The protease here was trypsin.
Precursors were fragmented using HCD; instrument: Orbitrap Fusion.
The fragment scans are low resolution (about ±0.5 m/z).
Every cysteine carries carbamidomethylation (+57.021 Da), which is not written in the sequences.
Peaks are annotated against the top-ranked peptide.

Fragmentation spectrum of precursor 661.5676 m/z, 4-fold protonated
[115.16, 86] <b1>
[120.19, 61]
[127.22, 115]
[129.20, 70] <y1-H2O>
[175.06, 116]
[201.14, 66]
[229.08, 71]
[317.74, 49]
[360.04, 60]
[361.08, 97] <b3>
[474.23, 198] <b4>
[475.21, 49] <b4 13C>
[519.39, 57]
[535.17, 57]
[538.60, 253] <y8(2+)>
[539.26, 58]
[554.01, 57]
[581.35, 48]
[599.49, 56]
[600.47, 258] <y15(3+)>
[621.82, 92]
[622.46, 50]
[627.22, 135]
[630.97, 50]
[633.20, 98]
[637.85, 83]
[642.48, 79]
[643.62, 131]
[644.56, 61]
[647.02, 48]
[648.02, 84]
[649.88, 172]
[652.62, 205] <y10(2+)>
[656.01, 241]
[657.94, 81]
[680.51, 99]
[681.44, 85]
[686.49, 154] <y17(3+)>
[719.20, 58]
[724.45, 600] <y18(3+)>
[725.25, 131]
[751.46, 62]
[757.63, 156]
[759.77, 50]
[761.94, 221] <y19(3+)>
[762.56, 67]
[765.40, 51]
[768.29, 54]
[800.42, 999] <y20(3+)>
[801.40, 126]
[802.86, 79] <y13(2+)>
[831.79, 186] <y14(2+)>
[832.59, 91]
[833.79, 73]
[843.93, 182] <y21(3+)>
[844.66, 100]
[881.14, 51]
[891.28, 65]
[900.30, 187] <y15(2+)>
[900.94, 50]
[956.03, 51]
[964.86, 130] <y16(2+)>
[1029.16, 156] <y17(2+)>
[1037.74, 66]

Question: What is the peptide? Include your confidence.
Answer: [Carbamyl]-AMDILEEHGSVDLDEREATWRK (strong, 85%)

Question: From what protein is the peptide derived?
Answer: YsnF/AvaK domain-containing protein (KEC54_21560, A0AAX3WEJ3), residues 98 to 119; number of other genes with the same peptide: 2.

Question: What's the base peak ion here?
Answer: The ion at m/z 800.42 is y20(3+), corresponding to the last 20 residues (DILEEHGSVDLDEREATWRK), charge 3+.